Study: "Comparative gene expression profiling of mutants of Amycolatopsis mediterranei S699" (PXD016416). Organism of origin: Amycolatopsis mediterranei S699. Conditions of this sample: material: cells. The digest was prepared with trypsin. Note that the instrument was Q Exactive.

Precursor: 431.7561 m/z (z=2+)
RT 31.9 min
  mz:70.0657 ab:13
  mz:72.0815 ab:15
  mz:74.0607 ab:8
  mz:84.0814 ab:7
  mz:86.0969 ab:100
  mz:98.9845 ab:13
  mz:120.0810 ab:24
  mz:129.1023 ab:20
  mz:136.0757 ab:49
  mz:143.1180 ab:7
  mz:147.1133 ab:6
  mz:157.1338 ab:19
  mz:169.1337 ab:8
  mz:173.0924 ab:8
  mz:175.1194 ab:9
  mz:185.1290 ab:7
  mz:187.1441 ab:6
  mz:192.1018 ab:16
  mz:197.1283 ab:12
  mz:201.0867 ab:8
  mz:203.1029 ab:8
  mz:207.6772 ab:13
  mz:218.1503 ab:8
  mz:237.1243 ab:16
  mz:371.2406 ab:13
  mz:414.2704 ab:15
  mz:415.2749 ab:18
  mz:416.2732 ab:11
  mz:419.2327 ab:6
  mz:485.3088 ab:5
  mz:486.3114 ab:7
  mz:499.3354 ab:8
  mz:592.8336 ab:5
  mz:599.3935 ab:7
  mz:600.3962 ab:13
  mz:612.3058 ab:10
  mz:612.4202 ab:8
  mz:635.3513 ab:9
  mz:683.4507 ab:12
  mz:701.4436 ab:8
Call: YTLAPVAK - secure, 98%
PTMs: none | Calculated mass: 861.4960 Da | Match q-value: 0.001 | From protein: Phosphoglycerate kinase (pgk, A0A9R0NVD3) | Position in protein: 74-81 | Measured neutral mass: 861.498 Da | Order taken from the database: Y1-L3, P5-V6
Peak annotations: imm. P at 70.0657; imm. V at 72.0815; imm. T at 74.0607; imm. K-NH3 at 84.0814; imm. L/I at 86.0969; y1-H2O at 129.1023; imm. Y at 136.0757; y1 at 147.1133; LA-CO internal at 157.1338; PV-CO internal at 169.1337; LA internal at 185.1290; PV internal at 197.1283; y2 at 218.1503; a2 at 237.1243; y4 at 414.2704; y5 at 485.3088